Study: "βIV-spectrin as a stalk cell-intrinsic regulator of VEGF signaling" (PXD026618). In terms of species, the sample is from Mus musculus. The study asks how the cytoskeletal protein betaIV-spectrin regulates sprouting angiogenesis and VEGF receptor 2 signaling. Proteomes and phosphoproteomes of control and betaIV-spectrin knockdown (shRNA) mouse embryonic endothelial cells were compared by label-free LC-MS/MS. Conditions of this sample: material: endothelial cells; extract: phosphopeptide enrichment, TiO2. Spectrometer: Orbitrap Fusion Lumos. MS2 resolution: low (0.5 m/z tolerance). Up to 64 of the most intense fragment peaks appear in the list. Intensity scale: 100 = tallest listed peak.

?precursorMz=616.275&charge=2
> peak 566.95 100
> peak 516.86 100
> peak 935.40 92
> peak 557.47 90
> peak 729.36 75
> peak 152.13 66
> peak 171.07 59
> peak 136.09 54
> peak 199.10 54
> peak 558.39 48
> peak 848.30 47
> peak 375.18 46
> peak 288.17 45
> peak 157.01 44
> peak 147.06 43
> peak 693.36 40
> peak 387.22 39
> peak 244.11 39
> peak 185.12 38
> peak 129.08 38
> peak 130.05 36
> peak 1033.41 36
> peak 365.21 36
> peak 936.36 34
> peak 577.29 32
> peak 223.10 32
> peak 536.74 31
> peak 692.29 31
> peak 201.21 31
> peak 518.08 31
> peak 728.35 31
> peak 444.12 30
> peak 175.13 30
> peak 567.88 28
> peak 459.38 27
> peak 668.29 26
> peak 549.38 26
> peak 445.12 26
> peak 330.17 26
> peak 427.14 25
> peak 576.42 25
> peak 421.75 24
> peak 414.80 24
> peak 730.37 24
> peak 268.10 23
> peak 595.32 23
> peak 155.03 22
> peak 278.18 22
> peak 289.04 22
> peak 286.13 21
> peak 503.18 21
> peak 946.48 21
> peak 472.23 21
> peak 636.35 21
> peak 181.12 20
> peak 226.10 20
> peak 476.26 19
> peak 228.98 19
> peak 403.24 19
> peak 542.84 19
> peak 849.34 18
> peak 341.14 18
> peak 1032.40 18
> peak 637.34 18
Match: TPSYQLS(ph)PMK
Estimated probability: 0.99
Modified residues: phosphorylation on S7
Molecular formula: C51H83N12O19PS
Intensity explained: 33%
Protein match: Nibrin (Nbn, Q9R207)
Location: 427-436
Neutral mass: 1230.535 Da
Peak annotations:
566.95  prec-H3PO4 2+
935.40  y8-H3PO4
171.07  a2
136.09  Imm-Y
199.10  b2
375.18  y3
147.06  y1
129.08  y1-H2O
1033.41  y8
936.36  y8-H3PO4 M+1
577.29  b5
444.12  y4-H3PO4
268.10  b3-H2O
278.18  y2
286.13  b3
946.48  y7
181.12  b2-H2O
1032.40  y9-H3PO4